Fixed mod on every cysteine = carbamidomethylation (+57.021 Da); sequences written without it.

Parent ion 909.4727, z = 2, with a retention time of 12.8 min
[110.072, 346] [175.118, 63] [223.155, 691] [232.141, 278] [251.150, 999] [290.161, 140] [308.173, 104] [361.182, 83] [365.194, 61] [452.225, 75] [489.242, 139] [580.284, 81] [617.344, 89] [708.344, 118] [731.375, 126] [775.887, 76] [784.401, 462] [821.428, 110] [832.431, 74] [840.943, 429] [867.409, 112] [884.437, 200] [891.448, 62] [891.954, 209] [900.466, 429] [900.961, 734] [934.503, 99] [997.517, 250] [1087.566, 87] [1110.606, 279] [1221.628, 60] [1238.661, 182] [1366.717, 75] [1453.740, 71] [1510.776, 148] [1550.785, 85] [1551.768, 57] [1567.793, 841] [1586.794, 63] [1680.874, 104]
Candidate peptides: {"HLGGSQQLLH(ox)NKQEGR": 0.90}
Modified residues: oxidation on H10
Elemental formula: C75H124N28O25
Precursor mass error: +0.9 ppm
Bond coverage: 15 of 15
Source protein: Semenogelin-1 (SEMG1, P04279)
Protein's organism: Homo sapiens
Neutral mass: 1816.931 Da
Order not fixed by the main ion series: none
Assignments: 110.072 is Imm-H | 175.118 is y1 | 223.155 is a2 | 232.141 is y2 | 251.150 is b2 | 290.161 is b3-H2O | 308.173 is b3 | 361.182 is y3 | 365.194 is b4 | 452.225 is b5 | 489.242 is y4 | 580.284 is b6 | 617.344 is y5 | 708.344 is b7 | 731.375 is y6 | 775.887 is y14-NH3^2 | 784.401 is y14^2 | 821.428 is b8 | 832.431 is y15-NH3^2 | 840.943 is y15^2 | 867.409 is y7-NH3 | 884.437 is y7 | 900.466 is precursor-H2O^2 | 900.961 is precursor-NH3^2 | 934.503 is b9 | 997.517 is y8 | 1087.566 is b10 | 1110.606 is y9 | 1221.628 is y10-NH3 | 1238.661 is y10 | 1366.717 is y11 | 1453.740 is y12 | 1510.776 is y13 | 1550.785 is y14-NH3 | 1567.793 is y14 | 1586.794 is b14 | 1680.874 is y15

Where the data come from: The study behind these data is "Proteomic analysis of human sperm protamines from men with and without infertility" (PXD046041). The biological material was derived from Homo sapiens. Sample details: material: sperm; extract: acid-extracted protamines, gel bands of protamine 1 and 2. Digestion: trypsin. These spectra were measured on Orbitrap Fusion Lumos.